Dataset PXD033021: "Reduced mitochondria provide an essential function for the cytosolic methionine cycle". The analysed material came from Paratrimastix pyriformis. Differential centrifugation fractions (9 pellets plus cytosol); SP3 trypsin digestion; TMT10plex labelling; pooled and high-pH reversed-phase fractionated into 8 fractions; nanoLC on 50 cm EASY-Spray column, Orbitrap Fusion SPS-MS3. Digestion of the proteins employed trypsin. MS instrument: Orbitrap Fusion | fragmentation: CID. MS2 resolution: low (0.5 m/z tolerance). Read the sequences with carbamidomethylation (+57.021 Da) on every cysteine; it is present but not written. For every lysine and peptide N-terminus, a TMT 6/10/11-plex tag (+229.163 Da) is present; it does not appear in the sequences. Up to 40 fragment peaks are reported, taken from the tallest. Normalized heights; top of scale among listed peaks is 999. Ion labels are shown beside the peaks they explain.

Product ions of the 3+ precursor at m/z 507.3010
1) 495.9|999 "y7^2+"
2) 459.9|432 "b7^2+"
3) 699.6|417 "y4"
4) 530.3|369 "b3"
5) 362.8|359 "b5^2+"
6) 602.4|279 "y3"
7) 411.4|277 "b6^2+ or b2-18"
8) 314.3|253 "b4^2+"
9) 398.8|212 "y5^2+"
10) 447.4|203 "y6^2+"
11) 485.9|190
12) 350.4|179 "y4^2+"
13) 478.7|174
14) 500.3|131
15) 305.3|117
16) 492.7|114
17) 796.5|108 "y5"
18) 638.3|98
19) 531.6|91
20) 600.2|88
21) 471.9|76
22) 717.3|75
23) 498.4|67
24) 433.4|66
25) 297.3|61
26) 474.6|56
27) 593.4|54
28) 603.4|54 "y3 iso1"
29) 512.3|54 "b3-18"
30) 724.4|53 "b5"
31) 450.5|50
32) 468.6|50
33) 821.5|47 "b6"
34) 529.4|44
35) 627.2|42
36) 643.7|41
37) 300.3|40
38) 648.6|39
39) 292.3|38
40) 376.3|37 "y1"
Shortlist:
1) AQTPPPPPEK (0.99)
Mods: only the fixed ones
Calculated mass: 1518.8812 Da
Mass error: -0.0 ppm
Intensity explained: 71%
Bond coverage: 6 of 9
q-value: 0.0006
Protein: Palmitoyltransferase (PAPYR_3631, A0ABQ8UM32)
Residues: 389-398
Organism: Paratrimastix pyriformis
Residues whose order the peaks leave open: A1-T3, P8-E9